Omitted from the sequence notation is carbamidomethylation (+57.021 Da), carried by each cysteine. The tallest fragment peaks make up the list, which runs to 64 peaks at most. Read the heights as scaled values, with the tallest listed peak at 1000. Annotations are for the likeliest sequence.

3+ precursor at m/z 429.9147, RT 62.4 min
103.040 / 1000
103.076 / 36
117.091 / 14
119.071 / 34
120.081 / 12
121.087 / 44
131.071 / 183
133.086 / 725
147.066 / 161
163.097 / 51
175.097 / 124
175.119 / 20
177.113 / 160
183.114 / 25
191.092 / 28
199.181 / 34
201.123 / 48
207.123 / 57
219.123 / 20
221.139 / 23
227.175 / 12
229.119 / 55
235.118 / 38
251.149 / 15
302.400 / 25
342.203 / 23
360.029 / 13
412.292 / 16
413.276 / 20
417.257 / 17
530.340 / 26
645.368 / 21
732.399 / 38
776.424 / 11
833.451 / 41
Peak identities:
mz,ion
175.12,y1 +R
417.26,y2 +K(gg)
530.34,y3 +L
645.37,y4 +D
732.40,y5 +S
833.45,y6 +T
229.12,b2 +LD
342.20,b3 +L
201.12,a2
First choice: LDLITSDLK(gg)R
Match confidence: 0.90
Mods: a diglycine remnant of ubiquitin on K9
Formula: C55H98N16O19
Mass error: +2.2 ppm
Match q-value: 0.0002
From protein: Microtubule-actin cross-linking factor 1, isoforms 1/2/3/4/5 (MACF1, Q9UPN3)
Organism: Homo sapiens
Precursor neutral mass: 1286.722 Da

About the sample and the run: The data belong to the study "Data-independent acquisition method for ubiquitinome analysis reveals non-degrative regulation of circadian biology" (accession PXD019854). The sample material stems from Homo sapiens. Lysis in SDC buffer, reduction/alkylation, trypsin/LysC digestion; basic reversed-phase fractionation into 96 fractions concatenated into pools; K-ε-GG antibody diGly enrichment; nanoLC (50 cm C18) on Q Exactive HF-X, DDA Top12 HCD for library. Sample details: strain: U2OS; material: cells; treatment: MG132 (proteasome inhibitor); dose: 10 µM; time: 4 h; medium: DMEM with 10% fetal bovine serum; extract: diGly (K-ε-GG) antibody enrichment; fraction: pool P1. Protein digestion was performed with trypsin. MS2 fragmentation method: HCD.